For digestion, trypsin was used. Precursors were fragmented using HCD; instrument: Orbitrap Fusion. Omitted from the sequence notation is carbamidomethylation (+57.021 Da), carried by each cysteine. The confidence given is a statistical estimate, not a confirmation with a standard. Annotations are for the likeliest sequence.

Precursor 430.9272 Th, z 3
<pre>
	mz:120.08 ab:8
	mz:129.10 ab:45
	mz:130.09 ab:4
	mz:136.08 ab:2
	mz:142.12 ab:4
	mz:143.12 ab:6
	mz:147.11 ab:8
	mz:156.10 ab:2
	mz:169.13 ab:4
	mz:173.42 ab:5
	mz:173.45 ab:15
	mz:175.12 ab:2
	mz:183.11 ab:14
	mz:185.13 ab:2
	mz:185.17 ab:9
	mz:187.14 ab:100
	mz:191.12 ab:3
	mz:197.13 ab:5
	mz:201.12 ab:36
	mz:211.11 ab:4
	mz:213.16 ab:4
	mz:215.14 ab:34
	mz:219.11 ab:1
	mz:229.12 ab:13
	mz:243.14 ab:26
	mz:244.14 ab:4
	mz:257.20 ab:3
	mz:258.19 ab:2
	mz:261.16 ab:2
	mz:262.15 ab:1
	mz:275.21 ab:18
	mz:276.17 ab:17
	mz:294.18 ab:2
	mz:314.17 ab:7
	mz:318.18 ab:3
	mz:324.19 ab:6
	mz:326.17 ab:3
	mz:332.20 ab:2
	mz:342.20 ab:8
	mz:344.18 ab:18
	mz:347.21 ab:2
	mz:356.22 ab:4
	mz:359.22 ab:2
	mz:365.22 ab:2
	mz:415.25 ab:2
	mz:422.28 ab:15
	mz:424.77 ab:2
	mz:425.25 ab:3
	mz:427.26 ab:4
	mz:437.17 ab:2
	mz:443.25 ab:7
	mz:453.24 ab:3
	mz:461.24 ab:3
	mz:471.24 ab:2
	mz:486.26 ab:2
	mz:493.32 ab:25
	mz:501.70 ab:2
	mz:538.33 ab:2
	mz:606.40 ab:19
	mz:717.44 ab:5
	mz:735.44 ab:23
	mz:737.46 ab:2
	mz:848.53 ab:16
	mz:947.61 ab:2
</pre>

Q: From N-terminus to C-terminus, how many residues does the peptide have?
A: Residues: 11.

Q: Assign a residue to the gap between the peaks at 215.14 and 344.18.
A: Gap 129.04: glutamate (E), residue mass 129.04.

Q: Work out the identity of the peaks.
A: 147.11: y1, 275.21: y2, 422.28: y3, 493.32: y4, 606.40: y5, 735.44: y6, 848.53: y7, 424.77: y7²⁺, 947.61: y8, 215.14: b2, 344.18: b3, 443.25: b4, 129.10: y1-H2O, 130.09: y1-NH3, 257.20: y2-H2O, 717.44: y6-H2O, 359.22: y6-H2O²⁺, 197.13: b2-H2O, 326.17: b3-H2O, 538.33: b5-H2O, 187.14: a2, 415.25: a4, 185.13: internal IA, 185.17: internal VI-CO, 191.12: internal AF-CO, 201.12: internal EV-CO, 211.11: internal EV-H2O, 213.16: internal VI, 219.11: internal AF, 229.12: internal EV, 243.14: internal LE, 276.17: internal FK, 314.17: internal EIA, 324.19: internal LEV-H2O, 332.20: internal IAF, 342.20: internal LEV, 347.21: internal AFK, 356.22: internal IEI, 427.26: internal IEIA, 461.24: internal EIAF, 120.08: imm. F

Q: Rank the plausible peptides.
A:
1. TLEVIEIAFKK	99%